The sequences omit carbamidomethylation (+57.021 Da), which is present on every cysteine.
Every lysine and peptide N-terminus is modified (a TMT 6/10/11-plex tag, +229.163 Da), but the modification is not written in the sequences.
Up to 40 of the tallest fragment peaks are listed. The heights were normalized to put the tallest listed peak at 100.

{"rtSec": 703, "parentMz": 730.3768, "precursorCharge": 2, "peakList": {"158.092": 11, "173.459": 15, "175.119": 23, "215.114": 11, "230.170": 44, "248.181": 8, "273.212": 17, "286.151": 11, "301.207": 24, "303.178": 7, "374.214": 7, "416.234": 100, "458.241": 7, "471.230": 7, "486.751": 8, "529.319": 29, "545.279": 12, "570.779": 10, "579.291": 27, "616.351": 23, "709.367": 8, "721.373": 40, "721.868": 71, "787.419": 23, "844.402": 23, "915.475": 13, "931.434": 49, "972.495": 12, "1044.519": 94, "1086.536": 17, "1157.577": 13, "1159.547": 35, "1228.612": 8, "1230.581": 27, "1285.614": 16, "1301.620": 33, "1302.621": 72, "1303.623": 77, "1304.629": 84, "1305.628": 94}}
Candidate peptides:
  ADLSGNQGNAAGR, probability 99%
Modifications: only the fixed ones | Elemental formula: C55[13C]4H99N20[15N]O22 | Calculated mass: 1458.7378 Da | Mass error: +0.8 ppm | Bond coverage: 11 of 12 | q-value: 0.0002 | Organism: Homo sapiens | Precursor neutral mass: 1458.739 Da | Order taken from the database: G5-N6
Annotation:
ion	m/z
b2	416.234
y11	1044.519
parent-17^2+	721.868
y10	931.434
whole tag	230.170
parent-18^2+	721.373
y12	1159.547
b3	529.319
b1	301.207
y9	844.402
y1	175.119
b4	616.351
b6	787.419
b9	1086.536
a1	273.212
b7	915.475
b10	1157.577
b8	972.495
y6	545.279
y2-17	215.114
y1-17	158.092
y3-17	286.151
b11	1228.612
y5-17	471.230
y3	303.178
y4	374.214

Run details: The sample was taken from Homo sapiens. Sample conditions: material: sperm from semen; clinical group: normal. Digestion: trypsin. Mass spectrometer Orbitrap Fusion, fragmentation HCD.